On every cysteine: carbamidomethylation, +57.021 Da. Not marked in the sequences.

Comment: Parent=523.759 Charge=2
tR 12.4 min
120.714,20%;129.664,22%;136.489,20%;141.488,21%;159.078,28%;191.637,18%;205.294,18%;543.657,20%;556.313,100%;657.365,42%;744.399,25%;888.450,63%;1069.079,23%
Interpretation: ASGSSTPAGPSK (probable, 90%)
Calculated monoisotopic mass: 1045.5040 Da; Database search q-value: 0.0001; Order not shown by the fragments: A1-S2, G3-S4, P7-K12
Interpreted peaks:
120.714,20% = none;129.664,22% = none;136.489,20% = none;141.488,21% = none;159.078,28% = b2;191.637,18% = none;205.294,18% = none;543.657,20% = none;556.313,100% = y6;657.365,42% = y7;744.399,25% = y8;888.450,63% = y10;1069.079,23% = none

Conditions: Sample from Trichoplusia ni. Recorded for this sample: strain: High Five cells; material: purified recombinant human UBR4/KCMF1/CALM1 complex with copurified insect proteins; extract: HisTrap affinity and size-exclusion purification. Proteolysis: trypsin. MS/MS on Orbitrap Exploris 480, fragmentation by HCD.